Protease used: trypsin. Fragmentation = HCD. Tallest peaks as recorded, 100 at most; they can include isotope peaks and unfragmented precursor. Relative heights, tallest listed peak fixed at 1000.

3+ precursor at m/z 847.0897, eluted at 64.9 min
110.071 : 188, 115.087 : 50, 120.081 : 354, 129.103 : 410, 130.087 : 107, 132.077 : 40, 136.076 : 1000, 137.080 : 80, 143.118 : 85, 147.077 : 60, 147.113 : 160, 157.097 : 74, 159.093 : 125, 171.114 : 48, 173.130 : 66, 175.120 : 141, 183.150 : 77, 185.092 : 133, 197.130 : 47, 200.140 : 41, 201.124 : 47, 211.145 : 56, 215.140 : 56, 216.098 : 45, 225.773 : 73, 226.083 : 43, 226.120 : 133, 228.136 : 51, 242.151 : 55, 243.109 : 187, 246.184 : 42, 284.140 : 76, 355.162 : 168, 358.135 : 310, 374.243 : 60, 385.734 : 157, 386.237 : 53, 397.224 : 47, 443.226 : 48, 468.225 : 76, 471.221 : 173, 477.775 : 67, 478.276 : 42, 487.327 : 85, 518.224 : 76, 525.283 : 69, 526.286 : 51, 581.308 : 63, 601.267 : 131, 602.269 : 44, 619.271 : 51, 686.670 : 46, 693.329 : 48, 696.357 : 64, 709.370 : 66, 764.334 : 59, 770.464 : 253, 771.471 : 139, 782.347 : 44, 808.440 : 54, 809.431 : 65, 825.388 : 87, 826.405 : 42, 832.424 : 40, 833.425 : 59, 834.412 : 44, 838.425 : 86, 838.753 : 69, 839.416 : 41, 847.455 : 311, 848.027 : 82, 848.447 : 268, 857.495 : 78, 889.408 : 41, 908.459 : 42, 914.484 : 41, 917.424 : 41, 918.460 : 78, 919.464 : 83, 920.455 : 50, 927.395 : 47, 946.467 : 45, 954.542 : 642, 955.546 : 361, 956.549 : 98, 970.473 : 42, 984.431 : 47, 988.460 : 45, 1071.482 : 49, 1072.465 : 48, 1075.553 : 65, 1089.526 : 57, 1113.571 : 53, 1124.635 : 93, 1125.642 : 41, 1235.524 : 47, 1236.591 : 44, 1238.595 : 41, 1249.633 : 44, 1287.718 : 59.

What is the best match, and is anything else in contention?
{"NQDIPQEYTYYGIPSPWLQVK": 0.99}

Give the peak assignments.
147.113 -> y(1)+, 246.184 -> y(2)+, 374.243 -> y(3)+, 487.327 -> y(4)+, 770.464 -> y(6)+, 385.734 -> y(6)++, 857.495 -> y(7)+, 954.542 -> y(8)+, 477.775 -> y(8)++, 1124.635 -> y(10)+, 1287.718 -> y(11)+, 243.109 -> b(2)+, 358.135 -> b(3)+, 471.221 -> b(4)+, 825.388 -> b(7)+, 988.460 -> b(8)+, 129.103 -> y(1)-H2O+, 130.087 -> y(1)-NH3+, 226.083 -> b(2)-NH3+, 1071.482 -> b(9)-H2O+, 1072.465 -> b(9)-NH3+, 1235.524 -> b(10)-NH3+, 443.226 -> a(4)+, 143.118 -> int(GI-CO), 157.097 -> int(PS-CO), 171.114 -> int(GI), 183.150 -> int(IP-CO), 185.092 -> int(PS), 200.140 -> int(QV-CO), 211.145 -> int(IP), 226.120 -> int(PQ), 228.136 -> int(QV), 242.151 -> int(LQ), 284.140 -> int(PW), 355.162 -> int(PQE), 397.224 -> int(PWL), 468.225 -> int(PSPW), 518.224 -> int(PQEY), 525.283 -> int(PWLQ), 581.308 -> int(PSPWL), 619.271 -> int(PQEYT), 709.370 -> int(PSPWLQ), 136.076 -> immonium Y, 159.093 -> immonium W, 137.080 -> immonium Y iso1, 386.237 -> y(6)++ iso1, 478.276 -> y(8)++ iso1, 771.471 -> y(6)+ iso1, 955.546 -> y(8)+ iso1, 956.549 -> y(8)+ iso2, 1125.642 -> y(10)+ iso1

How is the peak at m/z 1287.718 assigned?
Peak m/z 1287.718 -> y(11)+: the last 11 residues (YGIPSPWLQVK), charge 1+.

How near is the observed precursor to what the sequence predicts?
Taking 847.0883 as the calculated m/z, the error equals +1.6 ppm.